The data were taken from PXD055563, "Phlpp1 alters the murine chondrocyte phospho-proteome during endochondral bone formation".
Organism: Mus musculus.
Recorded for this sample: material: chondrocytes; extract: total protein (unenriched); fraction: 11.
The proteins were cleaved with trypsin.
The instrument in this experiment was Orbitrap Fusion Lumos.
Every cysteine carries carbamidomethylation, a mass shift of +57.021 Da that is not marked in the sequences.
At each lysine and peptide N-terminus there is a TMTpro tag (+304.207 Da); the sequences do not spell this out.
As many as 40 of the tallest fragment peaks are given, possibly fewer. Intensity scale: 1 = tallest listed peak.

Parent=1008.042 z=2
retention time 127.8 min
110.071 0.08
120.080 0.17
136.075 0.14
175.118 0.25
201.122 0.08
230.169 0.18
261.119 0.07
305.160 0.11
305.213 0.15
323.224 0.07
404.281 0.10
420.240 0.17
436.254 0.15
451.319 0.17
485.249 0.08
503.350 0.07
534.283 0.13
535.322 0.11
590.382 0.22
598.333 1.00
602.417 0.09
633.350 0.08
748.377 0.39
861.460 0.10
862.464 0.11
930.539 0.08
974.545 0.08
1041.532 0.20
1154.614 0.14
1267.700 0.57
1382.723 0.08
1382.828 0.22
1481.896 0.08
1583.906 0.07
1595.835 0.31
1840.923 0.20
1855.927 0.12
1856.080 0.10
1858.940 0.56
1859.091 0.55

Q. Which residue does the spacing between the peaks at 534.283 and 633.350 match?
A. The peaks are 99.067 apart, matching valine (V) with residue mass 99.068.

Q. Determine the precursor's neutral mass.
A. The value is 2014.069 Da, the product of (m/z − 1.00728) and 2.

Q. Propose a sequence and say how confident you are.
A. DNVDLLGSLADLYFR
Confidence: very strong, 99%

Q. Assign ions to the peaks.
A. immonium F = 120.080 | immonium Y = 136.075 | y1 = 175.118 | internal SL = 201.122 | y2-NH3 = 305.160 | tag ion = 305.213 | b1 = 420.240 | y3 = 485.249 | b2 = 534.283 | y4 = 598.333 | b3 = 633.350 | b4 = 748.377 | b5 = 861.460 | b5 M+1 = 862.464 | b6 = 974.545 | y9 = 1041.532 | y10 = 1154.614 | y11 = 1267.700 | y12 = 1382.723 | y14 = 1595.835

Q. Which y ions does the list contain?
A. y1, y3, y4, y9, y10, y11, y12 and y14.

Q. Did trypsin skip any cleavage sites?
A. None were missed.